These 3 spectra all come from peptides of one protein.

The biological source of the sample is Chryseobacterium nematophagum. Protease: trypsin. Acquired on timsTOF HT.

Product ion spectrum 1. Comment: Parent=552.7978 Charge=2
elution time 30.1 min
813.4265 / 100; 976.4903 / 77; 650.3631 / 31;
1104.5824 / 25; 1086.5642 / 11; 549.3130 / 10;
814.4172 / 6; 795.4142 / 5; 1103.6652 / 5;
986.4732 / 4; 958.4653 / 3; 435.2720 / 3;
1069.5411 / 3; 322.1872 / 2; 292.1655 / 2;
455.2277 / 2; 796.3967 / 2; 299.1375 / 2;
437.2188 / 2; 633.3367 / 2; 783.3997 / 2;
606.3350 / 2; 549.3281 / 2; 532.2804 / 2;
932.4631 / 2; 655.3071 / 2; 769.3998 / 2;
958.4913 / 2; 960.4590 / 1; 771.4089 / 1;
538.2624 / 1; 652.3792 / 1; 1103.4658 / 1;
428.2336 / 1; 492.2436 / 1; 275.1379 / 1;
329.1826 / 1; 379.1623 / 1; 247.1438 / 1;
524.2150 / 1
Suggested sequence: KYYTNLFR, 0.99
Annotated peaks:
813.4265 / 100 (y6); 976.4903 / 77 (y7); 650.3631 / 31 (y5);
1104.5824 / 25 (precursor); 1086.5642 / 11 (unknown); 549.3130 / 10 (y4);
814.4172 / 6 (unknown); 795.4142 / 5 (y6-H2O); 1103.6652 / 5 (unknown);
986.4732 / 4 (unknown); 958.4653 / 3 (unknown); 435.2720 / 3 (y3);
1069.5411 / 3 (unknown); 322.1872 / 2 (y2); 292.1655 / 2 (b2);
455.2277 / 2 (b3); 796.3967 / 2 (y6-NH3); 299.1375 / 2 (unknown);
437.2188 / 2 (b3-H2O); 633.3367 / 2 (y5-NH3); 783.3997 / 2 (b6);
606.3350 / 2 (unknown); 549.3281 / 2 (unknown); 532.2804 / 2 (y4-NH3);
932.4631 / 2 (unknown); 655.3071 / 2 (unknown); 769.3998 / 2 (unknown);
958.4913 / 2 (unknown); 960.4590 / 1 (unknown); 771.4089 / 1 (unknown);
538.2624 / 1 (b4-H2O); 652.3792 / 1 (unknown); 1103.4658 / 1 (unknown);
428.2336 / 1 (unknown); 492.2436 / 1 (internal-YTNL); 275.1379 / 1 (b2-NH3);
329.1826 / 1 (internal-TNL); 379.1623 / 1 (internal-YTN); 247.1438 / 1 (unknown);
524.2150 / 1 (unknown)

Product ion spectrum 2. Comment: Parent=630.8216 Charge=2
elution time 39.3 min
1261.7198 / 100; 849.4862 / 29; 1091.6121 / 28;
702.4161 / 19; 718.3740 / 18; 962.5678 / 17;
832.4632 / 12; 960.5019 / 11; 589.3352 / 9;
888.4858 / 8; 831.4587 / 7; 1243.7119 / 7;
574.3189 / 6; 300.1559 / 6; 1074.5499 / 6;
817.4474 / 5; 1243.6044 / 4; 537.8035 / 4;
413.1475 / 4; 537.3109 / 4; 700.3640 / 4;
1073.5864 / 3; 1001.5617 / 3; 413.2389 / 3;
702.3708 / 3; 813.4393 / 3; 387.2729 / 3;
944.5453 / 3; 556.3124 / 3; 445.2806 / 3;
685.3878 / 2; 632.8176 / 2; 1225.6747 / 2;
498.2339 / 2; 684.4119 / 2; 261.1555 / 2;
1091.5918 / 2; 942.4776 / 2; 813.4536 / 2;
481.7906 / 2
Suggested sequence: WNELESDVLR, 0.99
Annotated peaks:
1261.7198 / 100 (unknown); 849.4862 / 29 (unknown); 1091.6121 / 28 (unknown);
702.4161 / 19 (unknown); 718.3740 / 18 (y6); 962.5678 / 17 (unknown);
832.4632 / 12 (unknown); 960.5019 / 11 (y8); 589.3352 / 9 (y5);
888.4858 / 8 (unknown); 831.4587 / 7 (y7); 1243.7119 / 7 (unknown);
574.3189 / 6 (unknown); 300.1559 / 6 (unknown); 1074.5499 / 6 (y9);
817.4474 / 5 (unknown); 1243.6044 / 4 (unknown); 537.8035 / 4 (unknown);
413.1475 / 4 (b3-NH3); 537.3109 / 4 (unknown); 700.3640 / 4 (y6-H2O);
1073.5864 / 3 (unknown); 1001.5617 / 3 (unknown); 413.2389 / 3 (unknown);
702.3708 / 3 (unknown); 813.4393 / 3 (unknown); 387.2729 / 3 (y3);
944.5453 / 3 (unknown); 556.3124 / 3 (unknown); 445.2806 / 3 (unknown);
685.3878 / 2 (unknown); 632.8176 / 2 (unknown); 1225.6747 / 2 (unknown);
498.2339 / 2 (unknown); 684.4119 / 2 (unknown); 261.1555 / 2 (unknown);
1091.5918 / 2 (unknown); 942.4776 / 2 (unknown); 813.4536 / 2 (y7-H2O);
481.7906 / 2 (unknown)
Further peaks fit a co-eluting peptide: GIELFKEALNK [z=2] - y2 261.1555, b3 300.1559, b4 413.2389, y4 445.2806, y5 574.3189, y6 702.4161, b7 817.4474, y7 849.4862, b8 888.4858, y8 962.5678, y9 1091.6121

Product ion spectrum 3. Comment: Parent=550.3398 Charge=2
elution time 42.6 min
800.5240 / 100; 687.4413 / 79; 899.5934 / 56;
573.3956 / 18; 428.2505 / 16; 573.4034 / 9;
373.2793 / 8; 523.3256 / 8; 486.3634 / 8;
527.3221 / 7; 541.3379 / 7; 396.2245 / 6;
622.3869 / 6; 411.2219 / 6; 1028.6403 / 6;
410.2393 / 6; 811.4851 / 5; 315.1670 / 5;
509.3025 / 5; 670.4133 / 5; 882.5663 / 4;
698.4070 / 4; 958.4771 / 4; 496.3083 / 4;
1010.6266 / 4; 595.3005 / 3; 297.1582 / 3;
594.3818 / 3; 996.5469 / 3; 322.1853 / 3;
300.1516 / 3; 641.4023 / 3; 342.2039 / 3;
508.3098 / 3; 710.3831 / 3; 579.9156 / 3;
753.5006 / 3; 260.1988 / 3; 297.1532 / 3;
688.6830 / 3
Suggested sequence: AEVLNSILIK, 0.99
Annotated peaks:
800.5240 / 100 (y7); 687.4413 / 79 (y6); 899.5934 / 56 (y8);
573.3956 / 18 (y5); 428.2505 / 16 (internal-LNSI); 573.4034 / 9 (unknown);
373.2793 / 8 (y3); 523.3256 / 8 (unknown); 486.3634 / 8 (y4);
527.3221 / 7 (unknown); 541.3379 / 7 (precursor-H2O++); 396.2245 / 6 (unknown);
622.3869 / 6 (unknown); 411.2219 / 6 (unknown); 1028.6403 / 6 (y9);
410.2393 / 6 (unknown); 811.4851 / 5 (unknown); 315.1670 / 5 (internal-LNS);
509.3025 / 5 (unknown); 670.4133 / 5 (y6-NH3); 882.5663 / 4 (y8-NH3);
698.4070 / 4 (unknown); 958.4771 / 4 (unknown); 496.3083 / 4 (unknown);
1010.6266 / 4 (y9-H2O); 595.3005 / 3 (unknown); 297.1582 / 3 (internal-LNS-H2O);
594.3818 / 3 (unknown); 996.5469 / 3 (unknown); 322.1853 / 3 (unknown);
300.1516 / 3 (b3); 641.4023 / 3 (unknown); 342.2039 / 3 (internal-EVL);
508.3098 / 3 (unknown); 710.3831 / 3 (b7-NH3); 579.9156 / 3 (unknown);
753.5006 / 3 (unknown); 260.1988 / 3 (y2); 297.1532 / 3 (unknown);
688.6830 / 3 (unknown)

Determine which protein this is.
LysM peptidoglycan-binding domain-containing protein (D1632_07325, A0A3M7LBL0).

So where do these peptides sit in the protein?
KYYTNLFR (117-124), AEVLNSILIK (230-239), WNELESDVLR (274-283).

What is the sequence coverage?
28/351 residues (8%).